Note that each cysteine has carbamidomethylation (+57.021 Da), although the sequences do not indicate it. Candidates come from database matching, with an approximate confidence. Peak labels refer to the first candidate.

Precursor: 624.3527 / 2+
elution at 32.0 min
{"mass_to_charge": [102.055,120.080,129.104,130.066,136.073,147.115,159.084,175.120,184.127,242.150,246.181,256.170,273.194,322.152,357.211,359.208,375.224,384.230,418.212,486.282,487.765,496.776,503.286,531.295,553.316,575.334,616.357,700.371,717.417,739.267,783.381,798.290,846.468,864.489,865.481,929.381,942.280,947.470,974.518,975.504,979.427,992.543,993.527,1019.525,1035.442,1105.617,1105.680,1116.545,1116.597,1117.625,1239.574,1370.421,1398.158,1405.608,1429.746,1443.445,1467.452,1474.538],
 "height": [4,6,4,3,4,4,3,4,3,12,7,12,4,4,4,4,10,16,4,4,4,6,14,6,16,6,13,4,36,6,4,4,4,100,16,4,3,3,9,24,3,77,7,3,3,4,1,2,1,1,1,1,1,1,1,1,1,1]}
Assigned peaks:
147.12	y_1 +K
246.18	y_2 +V
375.22	y_3 +E
503.29	y_4 +Q
616.36	y_5 +I
717.42	y_6 +T
359.21	y_6++
864.49	y_7 +F
992.54	y_8 +Q
496.78	y_8++
1105.62	y_9 +I
553.32	y_9++
256.17	b_3 +AAI
384.23	b_4 +Q
531.30	b_5 +F
129.10	y_1-H2O
357.21	y_3-H2O
846.47	y_7-H2O
974.52	y_8-H2O
975.50	y_8-NH3
487.77	y_8-H2O++
242.15	int(IQ)
102.06	imm. E
120.08	imm. F
Peptide: AAIQFTIQEVK
Certainty: 99%
Molecular formula: C57H94N14O17
Calculated monoisotopic mass: 1246.6921 Da
Matched intensity: 77%
Bonds covered: 9 of 10
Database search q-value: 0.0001
Observed mass: 1246.691 Da
Order not shown by the fragments: none

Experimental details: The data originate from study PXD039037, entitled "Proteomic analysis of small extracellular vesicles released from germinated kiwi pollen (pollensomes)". The sample was sourced from Actinidia chinensis. Sample conditions: material: extracellular vesicles from pollen; treatment: germinated pollen; medium: germination medium (10% sucrose, boric acid, calcium nitrate). The proteins were cleaved with trypsin. Mass spectrometer used: TripleTOF 6600.